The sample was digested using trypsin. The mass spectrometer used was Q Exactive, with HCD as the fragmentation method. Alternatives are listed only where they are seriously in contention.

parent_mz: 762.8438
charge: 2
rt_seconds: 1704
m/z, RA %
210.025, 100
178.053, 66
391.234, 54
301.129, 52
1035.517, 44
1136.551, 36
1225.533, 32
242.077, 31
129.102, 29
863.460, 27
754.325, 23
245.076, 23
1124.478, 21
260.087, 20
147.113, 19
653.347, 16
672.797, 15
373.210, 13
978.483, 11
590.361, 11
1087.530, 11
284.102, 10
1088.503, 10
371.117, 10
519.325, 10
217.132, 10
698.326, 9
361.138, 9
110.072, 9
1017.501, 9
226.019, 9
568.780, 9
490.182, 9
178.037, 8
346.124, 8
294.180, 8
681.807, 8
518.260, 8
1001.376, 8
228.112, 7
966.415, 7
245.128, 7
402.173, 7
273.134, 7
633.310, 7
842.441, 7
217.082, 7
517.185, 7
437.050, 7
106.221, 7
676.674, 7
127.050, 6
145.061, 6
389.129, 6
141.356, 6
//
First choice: GSDETGDGSEAKPFK
Match confidence: 99%
Mods: none
Error: -0.6 ppm
Intensity explained: 50%
Cleavages seen: 11 of 14
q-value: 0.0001
Residues the ladder does not order: G1-S2, G8-E10
Peak assignments: 391.23 (y3), 1035.52 (y10), 1136.55 (y11), 242.08 (b3-H2O), 129.10 (y1-H2O), 863.46 (y8), 754.33 (prec-NH3++), 245.08 (internal-DE), 260.09 (b3), 147.11 (y1), 978.48 (y9), 590.36 (y5), 371.12 (b4-H2O), 519.33 (y4), 217.13 (internal-PF-CO), 361.14 (a4), 1017.50 (y10-H2O), 568.78 (y11++), 490.18 (b5), 346.12 (internal-DET), 294.18 (y2), 681.81 (y13-H2O++), 518.26 (y10++), 245.13 (internal-PF), 633.31 (y12++), 217.08 (internal-SE), 127.05 (b2-H2O), 145.06 (b2), 389.13 (b4)